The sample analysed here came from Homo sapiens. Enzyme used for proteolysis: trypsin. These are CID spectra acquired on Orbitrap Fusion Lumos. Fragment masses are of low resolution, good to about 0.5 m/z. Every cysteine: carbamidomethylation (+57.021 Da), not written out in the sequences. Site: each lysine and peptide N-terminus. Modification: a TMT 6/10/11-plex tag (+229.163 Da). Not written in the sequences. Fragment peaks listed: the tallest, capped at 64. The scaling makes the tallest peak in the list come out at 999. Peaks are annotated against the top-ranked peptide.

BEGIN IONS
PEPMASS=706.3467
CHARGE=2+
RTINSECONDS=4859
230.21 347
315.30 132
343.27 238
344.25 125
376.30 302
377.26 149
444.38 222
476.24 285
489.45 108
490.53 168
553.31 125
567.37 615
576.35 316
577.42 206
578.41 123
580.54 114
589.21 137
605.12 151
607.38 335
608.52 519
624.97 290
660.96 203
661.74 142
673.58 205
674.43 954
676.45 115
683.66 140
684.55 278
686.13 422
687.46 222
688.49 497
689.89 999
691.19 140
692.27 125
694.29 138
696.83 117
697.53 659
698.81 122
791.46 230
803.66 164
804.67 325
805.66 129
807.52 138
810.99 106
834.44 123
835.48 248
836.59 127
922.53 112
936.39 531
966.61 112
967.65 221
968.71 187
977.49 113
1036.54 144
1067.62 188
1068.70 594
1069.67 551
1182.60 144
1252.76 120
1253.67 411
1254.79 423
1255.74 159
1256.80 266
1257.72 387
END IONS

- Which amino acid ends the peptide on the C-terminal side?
  Tyrosine (Y).

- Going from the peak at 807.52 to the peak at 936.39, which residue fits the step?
  For a gap of 128.87, the match is glutamate (E), with residue mass 129.04.

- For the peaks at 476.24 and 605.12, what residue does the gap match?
  The residue matching the gap of 128.88 is glutamate (E), residue mass 129.04.

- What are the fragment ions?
  m/z 807.52: y6
m/z 936.39: y7
m/z 476.24: b2
m/z 605.12: b3
m/z 791.46: b5
m/z 977.49: b6
m/z 567.37: b7²⁺
m/z 697.53: precursor-H2O²⁺

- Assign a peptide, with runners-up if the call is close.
  MDESVWRPY (prob. 0.98)

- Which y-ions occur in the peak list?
  y6 and y7.

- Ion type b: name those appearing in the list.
  b2, b3, b5, b6 and b7.

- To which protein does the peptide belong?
  Runt-related transcription factor 2 (RUNX2, Q13950), residues 513 to 521.